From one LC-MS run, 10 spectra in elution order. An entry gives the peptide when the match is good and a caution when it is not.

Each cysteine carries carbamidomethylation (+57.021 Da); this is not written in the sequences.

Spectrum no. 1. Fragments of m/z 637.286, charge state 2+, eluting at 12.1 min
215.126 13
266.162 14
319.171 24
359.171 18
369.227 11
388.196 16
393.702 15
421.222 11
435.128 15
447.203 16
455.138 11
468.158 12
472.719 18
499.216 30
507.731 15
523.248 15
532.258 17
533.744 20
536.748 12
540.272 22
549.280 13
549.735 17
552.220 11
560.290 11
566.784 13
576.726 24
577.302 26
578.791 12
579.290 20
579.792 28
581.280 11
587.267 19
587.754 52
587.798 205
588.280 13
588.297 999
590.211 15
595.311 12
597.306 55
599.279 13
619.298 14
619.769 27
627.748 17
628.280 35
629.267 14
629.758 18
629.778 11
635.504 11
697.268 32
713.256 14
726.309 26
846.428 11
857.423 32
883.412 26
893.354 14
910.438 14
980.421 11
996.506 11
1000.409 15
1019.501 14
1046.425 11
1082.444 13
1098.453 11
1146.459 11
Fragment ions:
y3 +GSR 319.17
y6 +PNS[+79.9663] 697.27
y9++ +SGR 499.22
b5 577.30
y4-H3PO4 388.20
y4-H2O 468.16
y6-H3PO4 599.28
y8-NH3 893.35
b5-NH3 560.29
b8-H3PO4 857.42
b10-NH3 1082.44
parent-H3PO4++ 588.30
parent-H2O++ 628.28
ID: LYSGRPNS[+79.9663]GSR
Assignment confidence: strong, 85%
Formula: C49H81N18O20P | Monoisotopic mass: 1272.5612 Da | Measured neutral mass: 1272.557 Da

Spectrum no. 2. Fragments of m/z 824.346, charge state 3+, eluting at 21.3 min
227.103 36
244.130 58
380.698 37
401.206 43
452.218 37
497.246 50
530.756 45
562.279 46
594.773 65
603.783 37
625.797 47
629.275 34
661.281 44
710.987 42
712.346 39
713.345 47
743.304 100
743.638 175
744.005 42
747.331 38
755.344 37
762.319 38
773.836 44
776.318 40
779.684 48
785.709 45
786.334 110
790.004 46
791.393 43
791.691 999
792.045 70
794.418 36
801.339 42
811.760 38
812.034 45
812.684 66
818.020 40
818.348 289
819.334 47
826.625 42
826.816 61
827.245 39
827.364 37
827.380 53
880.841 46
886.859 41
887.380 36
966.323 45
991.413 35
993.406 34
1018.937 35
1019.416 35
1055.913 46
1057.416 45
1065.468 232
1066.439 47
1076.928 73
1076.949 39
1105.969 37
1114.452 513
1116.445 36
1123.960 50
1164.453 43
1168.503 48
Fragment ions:
y5 562.28
y10++ 603.78
y11++ +D 661.28
y19++ 1114.45
y19+++ 743.30
b2 +DK 244.13
b6 712.35
b7 +D 827.38
b14++ 826.82
b17++ +EKK 1019.42
b18++ +D 1076.95
y7-H2O++ 401.21
y10-H2O++ 594.77
y14-H3PO4++ 773.84
y18-NH3++ 1057.42
y19-H3PO4++ 1065.47
b2-NH3 227.10
b4-H2O 452.22
parent-H3PO4+++ 791.69
parent-H2O+++ 818.35
y19+++ 13C 743.64
ID: DKPEIEDVGS[+79.9663]DEEEEKKDGDK
Assignment confidence: strong, 90%
Formula: C97H156N25O48P | Monoisotopic mass: 2470.0272 Da | Measured neutral mass: 2470.016 Da

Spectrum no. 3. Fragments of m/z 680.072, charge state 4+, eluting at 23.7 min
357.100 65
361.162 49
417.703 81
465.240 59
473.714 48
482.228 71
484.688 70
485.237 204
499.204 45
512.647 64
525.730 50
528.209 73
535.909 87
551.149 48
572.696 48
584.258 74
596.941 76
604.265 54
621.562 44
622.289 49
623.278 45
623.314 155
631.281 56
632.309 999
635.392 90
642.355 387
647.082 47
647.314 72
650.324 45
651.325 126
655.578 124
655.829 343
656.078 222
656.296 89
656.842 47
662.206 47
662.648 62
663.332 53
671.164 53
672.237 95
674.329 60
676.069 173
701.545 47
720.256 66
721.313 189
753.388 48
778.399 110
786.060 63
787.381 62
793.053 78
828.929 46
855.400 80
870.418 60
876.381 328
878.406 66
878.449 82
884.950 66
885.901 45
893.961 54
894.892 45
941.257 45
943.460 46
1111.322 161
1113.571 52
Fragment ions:
y8++ 465.24
y10 +PS 1113.57
b5 584.26
b6 +H 721.31
b6++ 361.16
b7++ +I 417.70
b8++ +E 482.23
b16+++ 596.94
y6-H3PO4 635.39
y16-H3PO4++ 828.93
b8-NH3++ 473.71
b16-H2O++ 885.90
parent-H3PO4++++ 655.58
parent-H3PO4++++ 13C 655.83
parent-H3PO4++++ 13C2 656.08
ID: HQFGNHIEGSPERDPSPVPKPS[+79.9663]PK
Assignment confidence: weak, 60%
Alternatives: HQFGNHIEGSPERDPS[+79.9663]PVPKPSPK (very weak, 20%); HQFGNHIEGS[+79.9663]PERDPSPVPKPSPK (very weak, 10%)
The doubt is over which residue is modified.
Measured neutral mass: 2716.259 Da

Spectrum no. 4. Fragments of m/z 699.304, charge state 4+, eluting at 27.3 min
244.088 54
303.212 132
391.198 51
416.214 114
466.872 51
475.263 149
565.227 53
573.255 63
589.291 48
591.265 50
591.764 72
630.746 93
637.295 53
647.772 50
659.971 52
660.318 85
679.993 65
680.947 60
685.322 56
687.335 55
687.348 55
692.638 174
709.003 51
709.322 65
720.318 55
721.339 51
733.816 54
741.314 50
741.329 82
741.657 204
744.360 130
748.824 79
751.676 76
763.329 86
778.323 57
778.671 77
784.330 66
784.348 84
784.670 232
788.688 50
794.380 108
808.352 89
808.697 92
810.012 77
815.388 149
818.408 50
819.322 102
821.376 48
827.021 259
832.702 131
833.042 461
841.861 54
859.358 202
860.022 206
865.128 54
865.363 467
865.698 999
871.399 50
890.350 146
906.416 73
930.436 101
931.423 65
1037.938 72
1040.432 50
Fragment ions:
y2 +KR 303.21
y4 +GD 475.26
y6 +PD 687.35
y7 +G 744.36
y8 +A 815.39
y9 +D 930.44
y11++ +NH 591.27
y19++ 1037.94
y20+++ +F 741.33
y21+++ +E 784.35
y23+++ +GA 827.02
y24+++ +D 865.36
b6 573.26
b7 +F 720.32
y16-NH3++ 859.36
b14-H2O++ 733.82
y11++ 13C 591.76
y20+++ 13C 741.66
y24+++ 13C 865.70
ID: SLDGAEFSRPAS[+79.9663]VSENHDAGPDGDKR
Assignment confidence: very weak, 35%
Alternatives: SLDGAEFS[+79.9663]RPASVSENHDAGPDGDKR (very weak, 25%); SLDGAEFSRPASVS[+79.9663]ENHDAGPDGDKR (very weak, 15%); S[+79.9663]LDGAEFSRPASVSENHDAGPDGDKR (very weak, 15%)
The doubt is over which residue is modified.
Measured neutral mass: 2793.187 Da

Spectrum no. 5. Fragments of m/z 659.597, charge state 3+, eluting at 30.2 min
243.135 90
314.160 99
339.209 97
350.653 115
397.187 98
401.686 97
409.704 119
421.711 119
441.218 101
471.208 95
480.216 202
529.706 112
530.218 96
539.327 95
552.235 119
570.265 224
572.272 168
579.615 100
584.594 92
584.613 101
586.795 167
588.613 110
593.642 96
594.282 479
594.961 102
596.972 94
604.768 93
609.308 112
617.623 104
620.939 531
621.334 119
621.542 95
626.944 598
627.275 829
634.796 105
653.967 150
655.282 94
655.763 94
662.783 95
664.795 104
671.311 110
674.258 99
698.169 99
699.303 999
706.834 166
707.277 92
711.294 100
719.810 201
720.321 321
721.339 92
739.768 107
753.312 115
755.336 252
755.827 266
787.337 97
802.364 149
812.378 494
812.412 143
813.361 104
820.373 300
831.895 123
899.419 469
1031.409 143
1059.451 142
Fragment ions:
y3 +EHR 441.22
y4 +E 570.27
y5 +E 699.30
y6 +I 812.38
y7 +S 899.42
y8 +C 1059.45
y11-H3PO4++ 664.80
b3-H3PO4 339.21
b6-H3PO4 707.28
b7-H3PO4 820.37
b11-H3PO4++ 655.28
b12-H3PO4++ 719.81
parent-H3PO4+++ 626.94
parent-H3PO4+++ 13C 627.28
ID: RLS[+79.9663]NS[+79.9663]SLCSIEEEHR
Assignment confidence: weak, 45%
Alternatives: RLS[+79.9663]NSS[+79.9663]LCSIEEEHR (weak, 45%); RLSNS[+79.9663]S[+79.9663]LCSIEEEHR (very weak, 5%)
The doubt is over which residue is modified.
Measured neutral mass: 1975.769 Da

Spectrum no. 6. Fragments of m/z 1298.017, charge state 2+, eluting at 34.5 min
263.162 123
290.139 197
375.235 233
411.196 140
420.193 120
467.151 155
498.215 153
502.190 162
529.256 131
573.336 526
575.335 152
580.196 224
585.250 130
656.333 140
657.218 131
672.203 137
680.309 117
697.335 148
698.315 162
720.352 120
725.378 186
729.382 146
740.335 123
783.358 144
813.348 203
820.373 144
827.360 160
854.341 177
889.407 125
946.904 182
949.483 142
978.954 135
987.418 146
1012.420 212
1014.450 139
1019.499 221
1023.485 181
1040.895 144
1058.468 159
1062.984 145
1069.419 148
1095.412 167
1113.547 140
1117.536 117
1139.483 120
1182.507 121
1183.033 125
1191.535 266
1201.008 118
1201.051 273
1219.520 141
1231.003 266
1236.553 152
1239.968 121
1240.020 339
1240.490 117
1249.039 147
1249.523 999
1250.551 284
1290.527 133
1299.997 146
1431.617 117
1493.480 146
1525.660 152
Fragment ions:
y3 +LSR 375.24
y5 +PT 573.34
y6 +S[+79.9663] 740.34
y7 +S 827.36
b5 498.22
b6 +S 585.25
b8 +ID 813.35
b10 +SS 987.42
b11 +A 1058.47
y7-H3PO4 729.38
y19-NH3++ 1040.90
b7-H2O 680.31
parent-H3PO4++ 1249.04
ID: HTGMASIDSSAPETTS[+79.9663]DSS[+79.9663]PTLSR
Assignment confidence: very weak, 35%
Alternatives: HTGMASIDSSAPET[+79.9663]TSDSS[+79.9663]PTLSR (very weak, 25%); HTGMASIDSSAPETT[+79.9663]SDSS[+79.9663]PTLSR (very weak, 20%)
The doubt is over which residue is modified.
Measured neutral mass: 2594.019 Da

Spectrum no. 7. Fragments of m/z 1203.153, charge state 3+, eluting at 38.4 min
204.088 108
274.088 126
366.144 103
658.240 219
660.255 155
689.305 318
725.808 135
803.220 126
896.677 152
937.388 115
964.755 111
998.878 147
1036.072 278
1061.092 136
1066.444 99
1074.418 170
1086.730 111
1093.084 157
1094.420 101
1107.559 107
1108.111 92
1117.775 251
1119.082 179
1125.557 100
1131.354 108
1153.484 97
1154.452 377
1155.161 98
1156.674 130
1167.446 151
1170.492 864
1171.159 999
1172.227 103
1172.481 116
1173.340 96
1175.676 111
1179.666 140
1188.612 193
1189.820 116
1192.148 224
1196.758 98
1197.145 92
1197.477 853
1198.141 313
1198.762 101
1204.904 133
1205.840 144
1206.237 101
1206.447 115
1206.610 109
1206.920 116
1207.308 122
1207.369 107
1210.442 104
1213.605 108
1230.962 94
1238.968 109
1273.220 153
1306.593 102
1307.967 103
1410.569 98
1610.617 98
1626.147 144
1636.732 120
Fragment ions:
y7 689.31
b6 660.26
b28++ 1610.62
parent-H3PO4+++ 1170.49
parent-H2O+++ 1197.15
parent-NH3+++ 1197.48
ID: TRDDGDEEGLLTHSEEELEHS[+79.9663]QDTDADDGALQ
Assignment confidence: very weak, 20%
Alternatives: TRDDGDEEGLLTHS[+79.9663]EEELEHSQDTDADDGALQ (very weak, 15%); TRDDGDEEGLLT[+79.9663]HSEEELEHSQDTDADDGALQ (very weak, 10%); TRDDGDEEGLLTHSEEELEHSQDT[+79.9663]DADDGALQ (very weak, 10%)
The doubt is over which residue is modified.
Measured neutral mass: 3606.437 Da

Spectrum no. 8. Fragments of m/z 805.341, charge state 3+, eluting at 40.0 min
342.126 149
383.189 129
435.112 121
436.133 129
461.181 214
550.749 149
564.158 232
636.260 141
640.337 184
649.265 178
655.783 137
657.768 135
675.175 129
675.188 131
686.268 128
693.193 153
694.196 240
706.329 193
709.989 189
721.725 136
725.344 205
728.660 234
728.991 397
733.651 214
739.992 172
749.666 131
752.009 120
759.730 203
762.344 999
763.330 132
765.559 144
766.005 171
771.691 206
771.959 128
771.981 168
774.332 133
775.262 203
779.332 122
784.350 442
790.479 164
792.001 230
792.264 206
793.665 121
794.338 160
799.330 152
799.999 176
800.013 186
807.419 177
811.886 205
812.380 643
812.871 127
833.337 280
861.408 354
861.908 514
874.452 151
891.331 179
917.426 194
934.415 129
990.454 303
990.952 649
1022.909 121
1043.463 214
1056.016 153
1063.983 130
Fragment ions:
y3 +Y[+79.9663]AK 461.18
y7 833.34
y9 +PL 1043.46
y10++ +G 550.75
y14++ 762.34
y15++ +V 811.89
y16++ +V 861.41
y18++ +EE 990.45
y19++ +M[+15.9949] 1063.98
y20+++ +G 728.66
b4 435.11
b5 +E 564.16
b6 +E 693.19
b7 +V 792.26
b8 +V 891.33
b12++ 657.77
b13++ +G 686.27
y17-NH3++ 917.43
b6-H2O 675.19
b12-NH3++ 649.27
parent-H2O+++ 799.33
int(GPLD) 383.19
y20+++ 13C 728.99
y16++ 13C 861.91
y18++ 13C 990.95
ID: DDGM[+15.9949]EEVVGHTQGPLDGSLY[+79.9663]AK
Assignment confidence: strong, 85%
Formula: C98H153N26O41PS | Monoisotopic mass: 2413.0145 Da | Measured neutral mass: 2413.001 Da

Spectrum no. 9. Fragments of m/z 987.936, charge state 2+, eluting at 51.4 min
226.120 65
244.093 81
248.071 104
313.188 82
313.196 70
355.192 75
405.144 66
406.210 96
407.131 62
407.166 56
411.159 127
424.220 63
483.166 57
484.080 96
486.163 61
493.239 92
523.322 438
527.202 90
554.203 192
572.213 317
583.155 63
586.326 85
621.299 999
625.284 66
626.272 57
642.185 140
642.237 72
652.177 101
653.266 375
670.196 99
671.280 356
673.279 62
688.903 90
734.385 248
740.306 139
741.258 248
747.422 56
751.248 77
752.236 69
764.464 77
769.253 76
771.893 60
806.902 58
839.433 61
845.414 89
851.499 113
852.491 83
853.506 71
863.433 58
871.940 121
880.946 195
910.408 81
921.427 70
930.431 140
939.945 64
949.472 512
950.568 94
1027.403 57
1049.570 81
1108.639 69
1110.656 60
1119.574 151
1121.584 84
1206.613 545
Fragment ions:
y3 +S[+79.9663]PK 411.16
y5 +PL 621.30
y6 +L 734.39
y8 +SQ 949.47
y10 +AV 1119.57
y11 +S 1206.61
b2 +SC 248.07
b6 670.20
b7 +V 769.25
y3-H3PO4 313.19
y5-H3PO4 523.32
y7-H3PO4 764.46
y7-NH3 845.41
y8-H3PO4 851.50
y9-H3PO4 950.57
y11-H3PO4 1108.64
y15-H3PO4++ 771.89
b6-H3PO4 572.21
b6-H2O 652.18
b7-H3PO4 671.28
b7-H2O 751.25
a7 741.26
ID: SCSS[+79.9663]PAVSAVSQLPLS[+79.9663]PK
Assignment confidence: strong, 90%
Alternatives: SCS[+79.9663]SPAVSAVSQLPLS[+79.9663]PK (very weak, 5%)
The doubt is over which residue is modified.
Formula: C77H133N21O33P2S | Monoisotopic mass: 1973.8571 Da | Measured neutral mass: 1973.857 Da

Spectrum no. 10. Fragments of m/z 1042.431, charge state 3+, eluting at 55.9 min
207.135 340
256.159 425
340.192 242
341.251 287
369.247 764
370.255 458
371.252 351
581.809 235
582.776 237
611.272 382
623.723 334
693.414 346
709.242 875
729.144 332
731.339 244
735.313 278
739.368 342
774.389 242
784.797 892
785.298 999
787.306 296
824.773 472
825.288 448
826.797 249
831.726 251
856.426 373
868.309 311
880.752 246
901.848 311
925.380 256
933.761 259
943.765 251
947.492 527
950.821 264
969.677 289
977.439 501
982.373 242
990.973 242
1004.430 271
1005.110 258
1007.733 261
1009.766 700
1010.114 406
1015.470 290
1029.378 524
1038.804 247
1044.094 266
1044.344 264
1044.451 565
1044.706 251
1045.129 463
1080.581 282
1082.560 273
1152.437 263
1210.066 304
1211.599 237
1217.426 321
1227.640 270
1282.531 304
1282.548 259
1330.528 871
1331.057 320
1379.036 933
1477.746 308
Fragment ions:
y9 1029.38
y14++ 824.77
y15++ +S 868.31
y24++ 1330.53
y25++ +P 1379.04
b4 369.25
b12 1080.58
b13 +F 1227.64
b15 +YS 1477.75
parent-H3PO4+++ 1009.77
ID: AALIPGGLSDGQFYSPPES[+79.9663]EAGS[+79.9663]EEAEEK
Assignment confidence: weak, 60%
Alternatives: AALIPGGLSDGQFYS[+79.9663]PPESEAGS[+79.9663]EEAEEK (very weak, 30%)
The doubt is over which residue is modified.
Measured neutral mass: 3124.271 Da

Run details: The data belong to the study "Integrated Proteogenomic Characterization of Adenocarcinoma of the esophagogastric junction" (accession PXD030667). The sample derives from Homo sapiens. Digest: trypsin. Acquired on autoflex.